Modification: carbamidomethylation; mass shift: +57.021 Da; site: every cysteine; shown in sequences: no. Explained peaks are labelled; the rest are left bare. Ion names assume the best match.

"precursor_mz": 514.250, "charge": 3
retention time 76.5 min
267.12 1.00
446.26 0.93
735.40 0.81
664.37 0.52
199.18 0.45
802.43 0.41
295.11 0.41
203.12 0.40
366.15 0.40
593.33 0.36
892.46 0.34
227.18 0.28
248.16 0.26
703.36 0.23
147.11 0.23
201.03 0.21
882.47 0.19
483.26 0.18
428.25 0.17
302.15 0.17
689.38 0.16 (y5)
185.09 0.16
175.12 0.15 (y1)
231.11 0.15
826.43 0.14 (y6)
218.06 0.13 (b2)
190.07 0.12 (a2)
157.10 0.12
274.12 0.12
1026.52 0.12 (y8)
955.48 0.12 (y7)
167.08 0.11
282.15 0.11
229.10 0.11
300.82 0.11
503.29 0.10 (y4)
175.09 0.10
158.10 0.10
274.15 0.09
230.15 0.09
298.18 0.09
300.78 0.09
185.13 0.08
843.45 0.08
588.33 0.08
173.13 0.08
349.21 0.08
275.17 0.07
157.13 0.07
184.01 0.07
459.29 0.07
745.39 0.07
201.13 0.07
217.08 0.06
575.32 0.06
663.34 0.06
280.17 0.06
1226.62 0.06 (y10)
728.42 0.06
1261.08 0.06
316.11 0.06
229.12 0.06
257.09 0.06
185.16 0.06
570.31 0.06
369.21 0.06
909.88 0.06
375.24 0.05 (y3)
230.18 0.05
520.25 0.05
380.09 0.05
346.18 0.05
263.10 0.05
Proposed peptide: GCPSLAEHWQSIR (good, 90%)
Elemental formula: C66H101N21O20S | Calculated monoisotopic mass: 1539.7252 Da | Cleavages seen: 9 of 12

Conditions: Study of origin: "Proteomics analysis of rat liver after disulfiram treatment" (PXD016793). Source organism: Rattus norvegicus. Recorded for this sample: strain: Sprague-Dawley; material: liver; treatment: none (standard diet alone); dose: 0 mg/kg body weight; medium: standard diet; time: 12 weeks. Enzyme: trypsin. MS/MS on Q Exactive, fragmentation by HCD.